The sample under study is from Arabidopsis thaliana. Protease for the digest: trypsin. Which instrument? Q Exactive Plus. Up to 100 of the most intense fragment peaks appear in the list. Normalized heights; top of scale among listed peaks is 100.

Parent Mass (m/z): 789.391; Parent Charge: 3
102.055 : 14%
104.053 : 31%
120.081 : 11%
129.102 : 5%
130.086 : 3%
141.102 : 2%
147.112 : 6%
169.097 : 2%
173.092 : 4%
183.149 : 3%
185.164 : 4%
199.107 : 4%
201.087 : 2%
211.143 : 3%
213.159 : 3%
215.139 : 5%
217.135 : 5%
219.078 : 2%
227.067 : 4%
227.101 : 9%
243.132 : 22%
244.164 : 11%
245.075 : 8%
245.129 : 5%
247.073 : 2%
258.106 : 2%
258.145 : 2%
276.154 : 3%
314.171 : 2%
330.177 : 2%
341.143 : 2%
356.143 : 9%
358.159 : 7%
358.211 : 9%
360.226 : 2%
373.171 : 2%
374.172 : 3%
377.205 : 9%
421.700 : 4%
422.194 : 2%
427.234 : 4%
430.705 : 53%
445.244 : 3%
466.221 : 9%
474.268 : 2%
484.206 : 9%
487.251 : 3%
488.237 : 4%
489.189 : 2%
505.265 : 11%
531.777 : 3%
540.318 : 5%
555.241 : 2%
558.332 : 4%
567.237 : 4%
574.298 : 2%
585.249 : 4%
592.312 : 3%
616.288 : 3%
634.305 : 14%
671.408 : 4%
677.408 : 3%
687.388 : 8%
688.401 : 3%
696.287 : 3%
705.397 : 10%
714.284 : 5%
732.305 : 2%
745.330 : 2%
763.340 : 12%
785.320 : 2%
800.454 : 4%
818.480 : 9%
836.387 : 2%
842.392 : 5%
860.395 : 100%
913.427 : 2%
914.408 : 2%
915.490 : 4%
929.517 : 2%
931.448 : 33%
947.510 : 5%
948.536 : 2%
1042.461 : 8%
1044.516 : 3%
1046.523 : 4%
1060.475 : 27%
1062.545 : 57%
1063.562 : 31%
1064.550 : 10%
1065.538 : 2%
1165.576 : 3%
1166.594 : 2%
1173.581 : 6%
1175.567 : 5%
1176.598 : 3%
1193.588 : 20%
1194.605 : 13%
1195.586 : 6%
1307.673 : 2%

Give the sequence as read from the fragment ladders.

The precursor's neutral mass is 2365.151 Da, given m/z 789.391 and charge 3+.

y-ion series, C-terminus onward, starting at 19.018 (water plus a proton):
y1 147.112: +128.094 = K
y2 276.154: +129.042 = E
y3 377.205: +101.051 = T
y4 505.265: +128.060 = Q
y5 634.305: +129.040 = E
y6 763.340: +129.035 = E
y7 860.395: +97.055 = P
y8 931.448: +71.053 = A
y9 1060.475: +129.027 = E
Beyond the last y ion, up to the whole peptide (MH+): 1305.68 = residues left unassigned

b series, reading in from the N-terminus, initial value a proton (1.007):
b2 245.129: +244.122 = a mass that would fit F + P, or L/I + M
b3 358.211: +113.082 = L/I
b5 592.312: +234.101 = a mass that would fit A + Y, or F + S, or H + P
b6 705.397: +113.085 = L/I
b7 818.480: +113.083 = L/I
b8 947.510: +129.030 = E
b9 1062.545: +115.035 = D
b10 1193.588: +131.043 = M

Joining the ladders at b 1193.588 and y 1060.475: 113.10 = L/I

These singly charged ions give only part of the sequence: [gap 244.122]L[gap 234.101]LLEDMLEAPEEQTEK. Leu and Ile weigh the same, so both are written L.

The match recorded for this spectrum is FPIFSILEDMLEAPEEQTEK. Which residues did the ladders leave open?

The gap of 244.122 is FP, calculated 244.121.
The gap of 234.101 is FS, calculated 234.100.
Total: 2365.140 Da calculated, 2365.151 Da from the precursor.

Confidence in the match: near certain, 98%
Fragment assignments:
y7 860.395
b9 1062.545
y7++ 430.705
y8 931.448
immonium M 104.053
y9 1060.475
internal LE 243.132
b10 1193.588
y5 634.305
immonium E 102.055
y6 763.340
immonium F 120.081
y4 505.265
b6 705.397
internal PEEQ 484.206
y8++ 466.221
internal PE 227.101
b7 818.480
internal PEE 356.143
y3 377.205
b3 358.211
internal ED 245.075
y9-H2O 1042.461
b6-H2O 687.388
internal LED 358.159
y1 147.112
y10 1173.581
b8 947.510
y7-H2O 842.392
b2 245.129
a2 217.135
b10-H2O 1175.567
internal LE-CO 215.139
y1-H2O 129.102
internal PIFSIL 671.408
internal PEEQT 585.249
internal PE-CO 199.107
internal PIFSI 558.332
y4-NH3 488.237
internal ED-H2O 227.067
y7-H2O++ 421.700
internal EA-CO 173.092
b5 592.312
internal PI 211.143
y4-H2O 487.251
y1-NH3 130.086
y5-H2O 616.288
internal PI-CO 183.149
internal PIFS 445.244
y2 276.154
internal MLE 374.172
internal DM 247.073
y8-H2O 913.427
internal LEA 314.171
internal DM-CO 219.078
internal AP-CO 141.102
internal EQ 258.106
y7-NH3++ 422.194
b5-H2O 574.298
y6-H2O++ 373.171
internal AP 169.097
y2-H2O 258.145
y6-H2O 745.330
b8-H2O 929.517
internal EA 201.087
y8-NH3 914.408